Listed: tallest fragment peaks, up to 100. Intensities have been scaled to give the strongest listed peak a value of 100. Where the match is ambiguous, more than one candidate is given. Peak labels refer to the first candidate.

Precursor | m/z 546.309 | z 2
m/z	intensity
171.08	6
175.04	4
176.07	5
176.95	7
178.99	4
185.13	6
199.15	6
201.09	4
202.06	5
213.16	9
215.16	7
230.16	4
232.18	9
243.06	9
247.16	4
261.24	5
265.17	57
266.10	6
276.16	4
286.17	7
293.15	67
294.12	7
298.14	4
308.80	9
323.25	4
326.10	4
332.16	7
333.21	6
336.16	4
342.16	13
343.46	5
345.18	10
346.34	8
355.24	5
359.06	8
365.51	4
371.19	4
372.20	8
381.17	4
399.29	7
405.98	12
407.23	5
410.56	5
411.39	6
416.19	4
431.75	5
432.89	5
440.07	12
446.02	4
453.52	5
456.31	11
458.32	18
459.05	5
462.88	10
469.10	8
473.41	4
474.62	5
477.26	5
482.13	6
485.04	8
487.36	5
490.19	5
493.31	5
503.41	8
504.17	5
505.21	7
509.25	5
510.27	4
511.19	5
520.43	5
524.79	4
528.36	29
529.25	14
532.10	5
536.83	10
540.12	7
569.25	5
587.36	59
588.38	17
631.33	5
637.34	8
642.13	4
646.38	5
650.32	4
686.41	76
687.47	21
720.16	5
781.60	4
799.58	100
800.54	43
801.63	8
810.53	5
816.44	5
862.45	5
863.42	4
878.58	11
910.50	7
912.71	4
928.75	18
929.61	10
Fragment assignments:
mz,ion
175.04,y1
215.16,y2-NH3
232.18,y2
265.17,a2
293.15,b2
345.18,y3
458.32,y4
505.21,b4
587.36,y5
588.38,y5 M+1
686.41,y6
687.47,y6 M+1
799.58,y7
800.54,y7 M+1
910.50,y8-H2O
Candidate: YEIVELIGR
Certainty: almost certain, 99%
Other contenders: -
Modifications: none | Formula: C50H82N12O15 | Share of listed intensity explained: 48% | Cleavages seen: 7 of 8

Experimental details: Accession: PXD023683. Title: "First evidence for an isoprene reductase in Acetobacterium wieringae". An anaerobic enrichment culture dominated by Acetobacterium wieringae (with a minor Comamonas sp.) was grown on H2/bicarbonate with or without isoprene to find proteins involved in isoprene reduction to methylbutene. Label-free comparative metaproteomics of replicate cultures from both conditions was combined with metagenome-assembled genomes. Sample details: organism: enrichment culture (Acetobacterium wieringae and Comamonas sp.); material: cells; medium: H2/bicarbonate minimal medium; treatment: isoprene; time: 10 days. Protein digestion was performed with trypsin. Spectra were recorded on Orbitrap Fusion Lumos using HCD fragmentation. Fragment m/z values are accurate only to about 0.5.